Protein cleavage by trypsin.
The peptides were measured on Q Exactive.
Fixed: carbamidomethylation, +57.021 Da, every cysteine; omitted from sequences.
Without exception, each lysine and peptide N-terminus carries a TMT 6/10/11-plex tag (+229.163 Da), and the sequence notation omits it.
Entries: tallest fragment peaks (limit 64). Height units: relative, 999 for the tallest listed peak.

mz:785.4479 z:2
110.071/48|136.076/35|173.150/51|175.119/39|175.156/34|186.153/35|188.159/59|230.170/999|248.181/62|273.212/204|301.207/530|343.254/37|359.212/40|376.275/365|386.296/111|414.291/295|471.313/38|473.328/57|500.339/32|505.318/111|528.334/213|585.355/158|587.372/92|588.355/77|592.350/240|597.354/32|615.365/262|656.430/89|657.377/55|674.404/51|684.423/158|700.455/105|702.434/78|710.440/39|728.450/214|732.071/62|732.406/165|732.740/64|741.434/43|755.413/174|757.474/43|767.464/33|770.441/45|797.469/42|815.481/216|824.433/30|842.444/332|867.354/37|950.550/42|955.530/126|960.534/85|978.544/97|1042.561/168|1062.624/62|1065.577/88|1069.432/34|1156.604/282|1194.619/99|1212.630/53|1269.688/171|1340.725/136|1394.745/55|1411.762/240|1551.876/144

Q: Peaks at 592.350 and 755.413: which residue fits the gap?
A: The step is 163.063; tyrosine (Y) has residue mass 163.063 and matches it.

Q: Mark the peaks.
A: 376.28 y1 +K, 505.32 y2 +E, 592.35 y3 +S, 755.41 y4 +Y, 842.44 y5 +S, 955.53 y6 +L, 1042.56 y7 +S, 1156.60 y8 +N, 1269.69 y9 +I, 301.21 b1 +A, 414.29 b2 +I, 528.33 b3 +N, 615.37 b4 +S, 728.45 b5 +L, 815.48 b6 +S, 978.54 b7 +Y, 1065.58 b8 +S, 1194.62 b9 +E, 824.43 y5-H2O, 597.35 b4-H2O, 710.44 b5-H2O, 797.47 b6-H2O, 960.53 b7-H2O, 273.21 a1, 386.30 a2, 500.34 a3, 587.37 a4, 700.46 a5, 950.55 a7, 136.08 immonium Y, 230.17 cleaved tag

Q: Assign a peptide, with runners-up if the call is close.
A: AINSLSYSEK
How sure: 99%

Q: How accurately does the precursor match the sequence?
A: Computed m/z 785.4481, giving -0.2 ppm error.